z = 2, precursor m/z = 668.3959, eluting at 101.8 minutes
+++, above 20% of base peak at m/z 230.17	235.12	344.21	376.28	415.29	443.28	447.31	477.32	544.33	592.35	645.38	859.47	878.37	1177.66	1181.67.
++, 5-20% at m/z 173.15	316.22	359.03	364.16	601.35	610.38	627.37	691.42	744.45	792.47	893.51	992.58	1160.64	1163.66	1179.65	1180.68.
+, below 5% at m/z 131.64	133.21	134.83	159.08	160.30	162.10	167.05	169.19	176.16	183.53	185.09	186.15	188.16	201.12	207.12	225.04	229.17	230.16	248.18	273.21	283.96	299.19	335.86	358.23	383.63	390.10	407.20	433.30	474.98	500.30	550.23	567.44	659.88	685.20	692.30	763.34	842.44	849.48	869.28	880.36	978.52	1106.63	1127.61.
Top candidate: (tmt)-NVTTVDTK(tmt)
How sure: 99%
Alternative assignments: none in contention
Modifications: a TMT 6/10/11-plex tag on the N-terminus and a TMT 6/10/11-plex tag on K8
Formula: C52[13C]8H104N12[15N]2O19
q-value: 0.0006
Organism: Homo sapiens
Precursor neutral mass: 1334.777 Da
Residues whose order the peaks leave open: none
Peak identities:
| m/z | ion |
|---|---|
| 230.17 | cleaved tag |
| 477.32 | y2 |
| 344.21 | b1 |
| 859.47 | b6 |
| 376.28 | y1 |
| 443.28 | b2 |
| 415.29 | a2 |
| 592.35 | y3 |
| 645.38 | b4 |
| 544.33 | b3 |
| 893.51 | y6 |
| 627.37 | b4-H2O |
| 316.22 | a1 |
| 744.45 | b5 |
| 691.42 | y4 |
| 792.47 | y5 |
| 992.58 | y7 |
| 659.88 | precursor-NH3++ |
| 201.12 | internal VT |

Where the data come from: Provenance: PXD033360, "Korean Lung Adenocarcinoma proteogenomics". Sample from Homo sapiens. Digestion: trypsin. Fragmentation was carried out by HCD, with Q Exactive as the instrument.